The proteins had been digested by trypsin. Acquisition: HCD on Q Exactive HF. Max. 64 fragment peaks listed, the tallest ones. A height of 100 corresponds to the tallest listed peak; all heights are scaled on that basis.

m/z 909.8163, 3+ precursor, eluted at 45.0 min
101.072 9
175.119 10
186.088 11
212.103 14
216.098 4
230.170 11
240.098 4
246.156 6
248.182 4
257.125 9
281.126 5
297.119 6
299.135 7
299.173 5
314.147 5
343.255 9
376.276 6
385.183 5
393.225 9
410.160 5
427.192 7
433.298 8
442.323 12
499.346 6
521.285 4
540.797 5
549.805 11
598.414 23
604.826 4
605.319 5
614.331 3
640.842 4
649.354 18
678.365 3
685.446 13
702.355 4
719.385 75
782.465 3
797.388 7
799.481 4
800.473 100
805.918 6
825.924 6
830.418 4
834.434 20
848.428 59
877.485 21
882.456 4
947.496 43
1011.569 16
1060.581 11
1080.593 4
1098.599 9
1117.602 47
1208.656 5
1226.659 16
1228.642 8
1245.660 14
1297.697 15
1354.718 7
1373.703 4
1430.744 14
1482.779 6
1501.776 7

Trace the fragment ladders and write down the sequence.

Precursor (3+) at m/z 909.8163: neutral mass 2726.427 Da.

Reading the y ions from the C-terminus, with water plus a proton (19.018) as the start:
y1 175.119: +156.101 = R
y2 246.156: +71.037 = A
y3 393.225: +147.069 = F
y4 521.285: +128.060 = Q
y6 719.385: +198.100 = perhaps P + T (order unknown)
y7 848.428: +129.043 = E
y8 947.496: +99.068 = V
y9 1060.581: +113.085 = L/I
y10 1117.602: +57.021 = G
y11 1245.660: +128.058 = Q
y13 1430.744: +185.084 = perhaps A + N, or G + Q (order unknown)
y14 1501.776: +71.032 = A
Spacing between the final y ion and MH+: 1225.66 = a stretch of undetermined residues

b series, N-terminal end first, starting from the mass of a proton (1.007):
b1 343.255: +342.248 = L/I with the terminal +229.16
b2 442.323: +99.068 = V
b3 499.346: +57.023 = G
b4 598.414: +99.068 = V
b5 685.446: +87.032 = S
b6 800.473: +115.027 = D
b8 1011.569: +211.096 = perhaps N + P (order unknown)
b9 1098.599: +87.030 = S
b10 1226.659: +128.060 = Q
b11 1297.697: +71.038 = A
b12 1354.718: +57.021 = G
b13 1482.779: +128.061 = Q

From these steps alone: (tmt)-LVGVSD[211.096]SQAGQQGLVE[198.100]QFAR. L stands for leucine or isoleucine, which have the same mass.

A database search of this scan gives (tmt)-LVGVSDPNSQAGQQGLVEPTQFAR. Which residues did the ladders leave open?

Gap 211.096 -> PN (211.096)
Gap 198.100 -> PT (198.100)
Its calculated mass is 2726.419 Da, and the precursor gives 2726.427.

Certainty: 0.99
Peak labels:
ion	m/z
y1	175.119
y2	246.156
y3	393.225
y4	521.285
y6	719.385
y7	848.428
y8	947.496
y9	1060.581
y10	1117.602
y11	1245.660
y13	1430.744
y14	1501.776
b1	343.255
b2	442.323
b3	499.346
b4	598.414
b5	685.446
b6	800.473
b8	1011.569
b9	1098.599
b10	1226.659
b11	1297.697
b12	1354.718
b13	1482.779
y6-NH3	702.355
y7-H2O	830.418
y11-NH3	1228.642
y11-H2O++	614.331
y12-H2O++	678.365
b6-H2O	782.465
b9-H2O	1080.593
b10-H2O	1208.656
int(GQ)	186.088
int(PN)	212.103
int(SQ)	216.098
int(QQ)	257.125
int(PNS-H2O)	281.126
int(PNS)	299.135
int(QGL)	299.173
int(GQQ)	314.147
int(QAGQ)	385.183
int(PNSQ)	427.192
Q immonium	101.072
whole tag	230.170